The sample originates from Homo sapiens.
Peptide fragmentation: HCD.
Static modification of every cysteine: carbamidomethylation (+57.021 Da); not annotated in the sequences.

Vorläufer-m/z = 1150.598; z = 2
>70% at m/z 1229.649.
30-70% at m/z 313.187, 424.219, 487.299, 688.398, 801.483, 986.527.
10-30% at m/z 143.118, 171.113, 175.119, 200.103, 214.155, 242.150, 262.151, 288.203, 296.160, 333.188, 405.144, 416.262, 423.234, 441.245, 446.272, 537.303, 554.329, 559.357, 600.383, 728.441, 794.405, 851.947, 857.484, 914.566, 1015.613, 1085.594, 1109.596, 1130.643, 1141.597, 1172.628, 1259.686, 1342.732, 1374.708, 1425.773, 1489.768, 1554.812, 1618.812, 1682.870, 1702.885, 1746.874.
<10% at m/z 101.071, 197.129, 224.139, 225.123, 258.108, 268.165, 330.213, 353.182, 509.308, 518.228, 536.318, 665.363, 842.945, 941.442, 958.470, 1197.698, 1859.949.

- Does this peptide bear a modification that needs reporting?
  Yes, modified as follows: oxidation on M8.

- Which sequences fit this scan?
  QLAQIQEM[Oxidation]IGSVEEQLAQLR
Posterior probability: 99%
Runners-up: none found

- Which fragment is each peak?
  [(101.071, "a1"), (143.118, "int. IG-CO"), (171.113, "int. IG"), (175.119, "y1"), (200.103, "int. AQ"), (214.155, "a2"), (224.139, "b2-H2O"), (225.123, "b2-NH3"), (242.150, "b2"), (258.108, "int. QE"), (288.203, "y2"), (296.160, "b3-NH3"), (313.187, "b3"), (405.144, "int. QEM[Oxidation]"), (416.262, "y3"), (423.234, "b4-H2O"), (424.219, "b4-NH3"), (441.245, "b4"), (487.299, "y4"), (518.228, "int. IQEM[Oxidation]"), (536.318, "b5-H2O"), (537.303, "b5-NH3"), (554.329, "b5"), (600.383, "y5"), (665.363, "b6-NH3"), (728.441, "y6"), (794.405, "b7-NH3"), (857.484, "y7"), (941.442, "b8-NH3"), (958.470, "b8"), (986.527, "y8"), (1085.594, "y9"), (1141.597, "precursor-H2O²⁺"), (1172.628, "y10"), (1229.649, "y11"), (1342.732, "y12"), (1425.773, "y13-CH4SO"), (1489.768, "y13"), (1554.812, "y14-CH4SO"), (1618.812, "y14"), (1682.870, "y15-CH4SO"), (1746.874, "y15"), (1859.949, "y16")]

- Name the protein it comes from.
  Keratin, type I cytoskeletal 14 (KRT14, P02533), residues 369 to 388.

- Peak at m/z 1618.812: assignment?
  Assignment for m/z 1618.812: y14, i.e. the last 14 residues (EMIGSVEEQLAQLR), charge 1+.

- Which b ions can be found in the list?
  b2, b3, b4, b5 and b8.

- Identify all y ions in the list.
  y1, y2, y3, y4, y5, y6, y7, y8, y9, y10, y11, y12, y13, y14, y15 and y16.